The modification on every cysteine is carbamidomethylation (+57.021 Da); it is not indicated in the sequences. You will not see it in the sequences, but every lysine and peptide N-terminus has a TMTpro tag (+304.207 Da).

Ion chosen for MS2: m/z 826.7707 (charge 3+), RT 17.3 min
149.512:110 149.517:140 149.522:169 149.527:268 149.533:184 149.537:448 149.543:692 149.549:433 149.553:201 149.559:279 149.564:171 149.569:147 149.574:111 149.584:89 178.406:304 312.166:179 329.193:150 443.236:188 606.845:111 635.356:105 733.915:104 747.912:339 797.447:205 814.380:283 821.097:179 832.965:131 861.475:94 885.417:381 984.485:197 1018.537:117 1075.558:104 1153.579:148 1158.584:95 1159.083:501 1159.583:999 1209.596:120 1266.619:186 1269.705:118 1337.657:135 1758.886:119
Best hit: CVRPGGPIAGPQVAGANENPGR
Posterior probability: 0.90
Modifications: only the fixed ones
Calculated mass: 2477.2882 Da
Error: +0.8 ppm
Intensity explained: 38%
Bonds covered: 10 of 21
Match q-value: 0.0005
Protein match: Protein KTI12 homolog (KTI12, Q96EK9)
Position in protein: 107-128
Fragment matches: 329.193 = y3; 443.236 = y4; 814.380 = y8; 885.417 = y9; 984.485 = y10; 1209.596 = y12; 1266.619 = y13; 1337.657 = y14; 1758.886 = y19; 606.845 = b9 2+; 1269.705 = b10; 635.356 = b10 2+; 747.912 = b12 2+; 797.447 = b13 2+; 832.965 = b14 2+; 861.475 = b15 2+; 1018.537 = b18 2+; 1075.558 = b19 2+; 312.166 = y3-NH3; 821.097 = precursor-NH3 3+

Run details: The analysed material came from Homo sapiens. Sample conditions: strain: HCT116; material: cell lysate; extract: soluble fraction after 48-58 °C heat gradient; multiplexed treatments: water control, O-acetyl-ADP-ribose, ADP-ribose, nicotinamide, NAD, AMP (1 mM each). Protein digestion was performed with trypsin. MS2 spectra: HCD, acquired on Orbitrap Fusion Lumos.